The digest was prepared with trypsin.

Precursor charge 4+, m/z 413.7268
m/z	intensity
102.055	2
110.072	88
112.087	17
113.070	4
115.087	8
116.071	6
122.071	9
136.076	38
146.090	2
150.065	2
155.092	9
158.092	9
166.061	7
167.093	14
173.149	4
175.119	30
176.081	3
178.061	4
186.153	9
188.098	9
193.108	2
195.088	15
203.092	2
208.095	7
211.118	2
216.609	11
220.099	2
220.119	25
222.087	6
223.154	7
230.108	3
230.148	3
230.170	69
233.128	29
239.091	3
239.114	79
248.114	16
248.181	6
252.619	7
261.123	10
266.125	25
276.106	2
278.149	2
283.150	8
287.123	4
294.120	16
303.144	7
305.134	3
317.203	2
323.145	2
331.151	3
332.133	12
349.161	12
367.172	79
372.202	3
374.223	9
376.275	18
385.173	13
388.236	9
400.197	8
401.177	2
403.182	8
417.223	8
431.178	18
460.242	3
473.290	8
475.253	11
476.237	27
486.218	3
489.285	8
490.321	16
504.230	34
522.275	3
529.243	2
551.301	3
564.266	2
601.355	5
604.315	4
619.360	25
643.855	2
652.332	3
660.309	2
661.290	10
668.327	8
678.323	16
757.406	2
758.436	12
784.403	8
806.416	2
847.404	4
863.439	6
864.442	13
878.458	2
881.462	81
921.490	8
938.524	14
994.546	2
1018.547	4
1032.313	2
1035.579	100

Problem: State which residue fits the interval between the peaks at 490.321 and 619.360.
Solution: Taking the difference yields 129.039, in agreement with glutamate (E), residue mass 129.043.

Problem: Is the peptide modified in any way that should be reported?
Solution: Yes, the peptide has a TMT 6/10/11-plex tag on K11.

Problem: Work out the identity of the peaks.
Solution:
102.055,imm. E
110.072,imm. H
112.087,imm. R-NH3
136.076,imm. Y
211.118,a2
230.170,intact tag
233.128,internal PY-CO
239.114,b2
252.619,b4 2+
261.123,internal PY
266.125,internal HQ
349.161,b3-H2O
367.172,b3
376.275,y1
388.236,y4 2+
403.182,internal HQH
417.223,internal PYR
473.290,y2-NH3
476.237,a4
486.218,b4-H2O
490.321,y2
504.230,b4
551.301,parent 3+
601.355,y3-H2O
619.360,y3
660.309,internal PYREN
758.436,y4-NH3
921.490,y5-NH3
938.524,y5
1018.547,y6-NH3
1035.579,y6

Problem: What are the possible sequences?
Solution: THQHIPYRENK[TMT6plex], 0.99

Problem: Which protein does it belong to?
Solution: Casein kinase I isoform delta (CSNK1D, P48730), residues 161 to 171 (not unique: other genes encoding it, 1).